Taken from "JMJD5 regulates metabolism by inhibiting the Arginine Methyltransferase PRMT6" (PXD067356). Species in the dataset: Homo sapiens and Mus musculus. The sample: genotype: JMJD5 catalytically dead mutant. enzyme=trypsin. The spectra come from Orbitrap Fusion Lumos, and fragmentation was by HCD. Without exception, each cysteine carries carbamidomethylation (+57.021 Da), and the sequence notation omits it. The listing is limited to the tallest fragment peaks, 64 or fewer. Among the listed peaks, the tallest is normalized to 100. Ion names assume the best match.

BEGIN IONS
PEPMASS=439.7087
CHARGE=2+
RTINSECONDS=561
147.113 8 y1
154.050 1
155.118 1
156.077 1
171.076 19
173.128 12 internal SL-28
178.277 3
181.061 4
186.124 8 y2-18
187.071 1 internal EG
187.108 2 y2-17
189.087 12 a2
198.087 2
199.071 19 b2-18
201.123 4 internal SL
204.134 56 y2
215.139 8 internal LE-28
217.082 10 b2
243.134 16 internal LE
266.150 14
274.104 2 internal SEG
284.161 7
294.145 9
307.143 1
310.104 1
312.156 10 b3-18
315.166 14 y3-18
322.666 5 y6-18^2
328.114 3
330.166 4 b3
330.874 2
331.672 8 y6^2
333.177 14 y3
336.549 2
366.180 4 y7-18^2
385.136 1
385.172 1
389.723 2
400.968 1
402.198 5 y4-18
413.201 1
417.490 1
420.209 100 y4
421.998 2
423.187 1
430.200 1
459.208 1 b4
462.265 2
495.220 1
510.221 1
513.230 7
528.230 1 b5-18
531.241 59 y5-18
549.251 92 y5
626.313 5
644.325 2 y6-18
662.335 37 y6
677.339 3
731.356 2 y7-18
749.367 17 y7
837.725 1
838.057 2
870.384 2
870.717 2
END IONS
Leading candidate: ESLESEGK
Estimated probability: 99%
Elemental formula: C35H59N9O17
Theoretical neutral mass: 877.4029 Da
From protein: Arginyl-tRNA--protein transferase 1 (ATE1, O95260)
Protein positions: 149-156
Protein's organism: Homo sapiens
Stretches of unproven order: none